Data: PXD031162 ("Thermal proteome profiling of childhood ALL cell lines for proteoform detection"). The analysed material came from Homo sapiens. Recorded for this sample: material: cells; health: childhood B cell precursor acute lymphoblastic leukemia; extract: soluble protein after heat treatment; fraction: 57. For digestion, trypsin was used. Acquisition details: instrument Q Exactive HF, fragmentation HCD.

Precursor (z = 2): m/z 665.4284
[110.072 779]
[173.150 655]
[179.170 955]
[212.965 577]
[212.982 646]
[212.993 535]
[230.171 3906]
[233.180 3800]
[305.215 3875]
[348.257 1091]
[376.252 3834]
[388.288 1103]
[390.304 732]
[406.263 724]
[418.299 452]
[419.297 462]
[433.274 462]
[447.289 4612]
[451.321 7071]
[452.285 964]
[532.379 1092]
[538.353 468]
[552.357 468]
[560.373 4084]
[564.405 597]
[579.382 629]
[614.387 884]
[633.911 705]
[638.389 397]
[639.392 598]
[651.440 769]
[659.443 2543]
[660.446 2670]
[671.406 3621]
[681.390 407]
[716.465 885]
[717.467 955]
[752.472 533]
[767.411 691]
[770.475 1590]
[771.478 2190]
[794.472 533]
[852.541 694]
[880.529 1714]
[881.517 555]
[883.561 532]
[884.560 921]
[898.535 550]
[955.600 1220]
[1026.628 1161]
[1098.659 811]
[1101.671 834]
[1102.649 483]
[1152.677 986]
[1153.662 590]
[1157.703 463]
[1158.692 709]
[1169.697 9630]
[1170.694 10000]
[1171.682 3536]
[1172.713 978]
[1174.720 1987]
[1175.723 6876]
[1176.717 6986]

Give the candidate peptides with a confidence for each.
(+304.21)-AAIVGYK(+304.21), 90%

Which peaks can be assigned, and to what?
451.321 [y1], 447.289 [b2], 560.373 [b3], 305.215 [whole tag], 376.252 [b1], 671.406 [y3], 659.443 [b4], 770.475 [y4], 532.379 [a3], 348.257 [a1], 716.465 [b5], 614.387 [y2], 883.561 [y5], 419.297 [a2]

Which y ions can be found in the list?
y1, y2, y3, y4 and y5.

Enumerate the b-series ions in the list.
b1, b2, b3, b4 and b5.

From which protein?
Profilin-1 (PFN1, P07737), residues 20 to 26.